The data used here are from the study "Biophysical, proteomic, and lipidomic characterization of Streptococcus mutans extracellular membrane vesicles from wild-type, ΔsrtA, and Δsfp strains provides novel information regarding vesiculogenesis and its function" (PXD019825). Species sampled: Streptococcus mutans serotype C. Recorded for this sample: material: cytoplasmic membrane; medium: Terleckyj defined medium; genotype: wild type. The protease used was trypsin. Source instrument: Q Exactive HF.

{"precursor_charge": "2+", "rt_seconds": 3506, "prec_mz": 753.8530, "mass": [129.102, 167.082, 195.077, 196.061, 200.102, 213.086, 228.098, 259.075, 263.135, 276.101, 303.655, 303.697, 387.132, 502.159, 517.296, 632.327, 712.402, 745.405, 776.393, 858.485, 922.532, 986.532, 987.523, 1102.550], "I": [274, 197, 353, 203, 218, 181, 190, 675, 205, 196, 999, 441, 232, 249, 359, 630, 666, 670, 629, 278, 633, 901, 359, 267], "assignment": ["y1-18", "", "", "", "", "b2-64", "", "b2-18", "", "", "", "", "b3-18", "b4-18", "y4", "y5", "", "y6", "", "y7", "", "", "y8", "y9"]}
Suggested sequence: EM(ox)QDELLDLQEK
Estimated probability: 0.99
Chemical formula: C62H103N15O26S; Precursor error: -0.3 ppm; Explained intensity: 42%; Bond coverage: 6 of 11; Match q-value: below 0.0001; Source protein: Quaternary amine transport ATP-binding protein (IGS65_002935, A0AAX1K3U8); Observed mass: 1505.691 Da